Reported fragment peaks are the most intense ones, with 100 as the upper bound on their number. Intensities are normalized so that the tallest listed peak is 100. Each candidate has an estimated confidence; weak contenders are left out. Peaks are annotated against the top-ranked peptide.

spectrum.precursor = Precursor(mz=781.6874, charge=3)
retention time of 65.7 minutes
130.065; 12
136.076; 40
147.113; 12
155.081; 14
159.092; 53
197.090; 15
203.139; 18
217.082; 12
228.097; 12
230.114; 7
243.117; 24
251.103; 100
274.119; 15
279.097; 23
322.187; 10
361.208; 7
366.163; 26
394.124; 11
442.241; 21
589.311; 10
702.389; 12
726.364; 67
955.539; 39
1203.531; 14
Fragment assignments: 147.11 = y1 +K | 442.24 = y3 +H(+57.02)T | 589.31 = y4 +F | 702.39 = y5 +I | 955.54 = y8 +PGV | 279.10 = b2 +DY | 394.12 = b3 +D | 251.10 = a2 | 155.08 = internal-PG | 217.08 = internal-SE | 136.08 = imm(Y) | 159.09 = imm(W)
Leading candidate: DYDWTSELC(+57.02)SMPGVIFH(+57.02)TK - 40%
Precursor neutral mass: 2342.040 Da

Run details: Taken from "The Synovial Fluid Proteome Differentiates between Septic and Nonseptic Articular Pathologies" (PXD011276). Origin (species): Equus caballus. Proteolysis: trypsin. Which instrument? Q Exactive.